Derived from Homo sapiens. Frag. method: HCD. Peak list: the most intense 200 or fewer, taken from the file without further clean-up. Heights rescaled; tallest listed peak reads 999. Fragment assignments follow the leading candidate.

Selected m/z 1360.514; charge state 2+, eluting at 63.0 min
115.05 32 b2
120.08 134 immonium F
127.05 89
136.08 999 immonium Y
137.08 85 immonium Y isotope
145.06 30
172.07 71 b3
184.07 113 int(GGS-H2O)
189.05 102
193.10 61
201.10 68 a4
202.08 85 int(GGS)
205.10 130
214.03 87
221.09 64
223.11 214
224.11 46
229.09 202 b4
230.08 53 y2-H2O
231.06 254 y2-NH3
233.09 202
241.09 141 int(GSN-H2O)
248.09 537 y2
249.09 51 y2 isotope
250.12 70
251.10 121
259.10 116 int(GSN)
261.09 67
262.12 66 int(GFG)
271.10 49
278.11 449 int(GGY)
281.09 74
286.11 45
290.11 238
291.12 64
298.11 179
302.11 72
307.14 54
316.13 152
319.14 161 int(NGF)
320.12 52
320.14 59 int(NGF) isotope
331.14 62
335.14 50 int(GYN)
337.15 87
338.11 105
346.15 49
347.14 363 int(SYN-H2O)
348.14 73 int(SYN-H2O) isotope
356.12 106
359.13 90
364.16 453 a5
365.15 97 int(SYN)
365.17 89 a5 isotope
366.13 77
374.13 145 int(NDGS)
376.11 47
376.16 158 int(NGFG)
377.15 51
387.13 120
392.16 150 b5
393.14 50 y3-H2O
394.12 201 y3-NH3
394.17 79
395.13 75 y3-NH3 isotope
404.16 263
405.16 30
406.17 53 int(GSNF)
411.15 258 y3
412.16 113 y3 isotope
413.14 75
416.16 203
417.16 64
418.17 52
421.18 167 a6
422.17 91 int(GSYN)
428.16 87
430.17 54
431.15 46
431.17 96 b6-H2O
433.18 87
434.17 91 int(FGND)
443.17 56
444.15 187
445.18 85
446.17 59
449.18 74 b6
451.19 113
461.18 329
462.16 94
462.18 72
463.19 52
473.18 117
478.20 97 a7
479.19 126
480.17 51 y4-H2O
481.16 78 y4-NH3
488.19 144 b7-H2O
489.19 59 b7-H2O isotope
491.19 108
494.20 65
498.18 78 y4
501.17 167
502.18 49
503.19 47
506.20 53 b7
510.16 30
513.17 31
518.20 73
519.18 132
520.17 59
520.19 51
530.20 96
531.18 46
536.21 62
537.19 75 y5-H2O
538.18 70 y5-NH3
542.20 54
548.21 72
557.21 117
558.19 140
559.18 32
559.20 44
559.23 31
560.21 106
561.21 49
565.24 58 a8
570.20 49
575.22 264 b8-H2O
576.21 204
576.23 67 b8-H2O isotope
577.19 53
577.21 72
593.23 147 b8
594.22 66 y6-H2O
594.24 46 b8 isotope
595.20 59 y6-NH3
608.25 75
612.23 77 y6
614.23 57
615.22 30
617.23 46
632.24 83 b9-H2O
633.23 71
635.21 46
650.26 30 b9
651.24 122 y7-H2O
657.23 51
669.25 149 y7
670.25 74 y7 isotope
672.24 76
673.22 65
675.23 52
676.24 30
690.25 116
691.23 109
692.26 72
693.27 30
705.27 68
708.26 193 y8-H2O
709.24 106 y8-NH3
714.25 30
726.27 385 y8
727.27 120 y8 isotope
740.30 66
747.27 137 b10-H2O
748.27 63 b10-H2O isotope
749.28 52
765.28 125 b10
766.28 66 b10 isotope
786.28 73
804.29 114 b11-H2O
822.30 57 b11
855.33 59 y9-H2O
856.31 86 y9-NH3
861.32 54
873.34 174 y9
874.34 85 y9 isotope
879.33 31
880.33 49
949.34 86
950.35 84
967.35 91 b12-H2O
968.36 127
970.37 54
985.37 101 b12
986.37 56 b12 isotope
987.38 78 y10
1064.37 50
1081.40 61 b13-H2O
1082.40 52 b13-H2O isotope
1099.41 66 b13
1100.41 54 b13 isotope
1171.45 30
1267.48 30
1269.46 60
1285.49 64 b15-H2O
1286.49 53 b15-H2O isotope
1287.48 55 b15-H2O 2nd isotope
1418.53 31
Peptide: GGGGYGGSGDGYNGFGNDGSNFGGGGSYND
Confidence in the match: 99%
Molecular formula: C112H146N34O47
Theoretical neutral mass: 2719.0080 Da
Matched intensity: 54%
Order not shown by the fragments: G14-S20, N29-D30